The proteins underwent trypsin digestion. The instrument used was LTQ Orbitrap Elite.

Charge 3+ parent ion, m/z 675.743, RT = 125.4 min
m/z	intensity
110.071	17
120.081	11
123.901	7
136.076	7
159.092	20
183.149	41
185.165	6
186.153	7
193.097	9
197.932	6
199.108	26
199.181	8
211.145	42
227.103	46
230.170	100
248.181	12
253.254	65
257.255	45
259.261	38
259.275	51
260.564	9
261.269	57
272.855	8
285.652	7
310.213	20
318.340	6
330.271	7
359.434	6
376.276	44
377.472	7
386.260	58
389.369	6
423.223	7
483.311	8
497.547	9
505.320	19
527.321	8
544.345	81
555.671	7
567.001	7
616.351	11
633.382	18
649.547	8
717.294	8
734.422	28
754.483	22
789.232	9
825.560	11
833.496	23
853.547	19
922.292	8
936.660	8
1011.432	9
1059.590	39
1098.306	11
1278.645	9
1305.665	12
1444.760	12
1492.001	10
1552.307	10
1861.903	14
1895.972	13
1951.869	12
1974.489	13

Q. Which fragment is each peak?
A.
- 376.28: y(1) +K[TMT6plex]
- 505.32: y(2) +E
- 633.38: y(3) +Q
- 734.42: y(4) +T
- 833.50: y(5) +V
- 1059.59: y(7) +PE
- 544.35: b(2) +WK[TMT6plex]
- 754.48: b(4) +PL
- 853.55: b(5) +V
- 616.35: y(3)-NH3
- 527.32: b(2)-NH3
- 825.56: a(5)
- 310.21: int(PLV)
- 159.09: imm(W)
- 230.17: intact tag

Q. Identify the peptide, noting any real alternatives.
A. WK[TMT6plex]PLVLPEVTQEK[TMT6plex]
P(correct): 99%

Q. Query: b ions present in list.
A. b2, b4 and b5.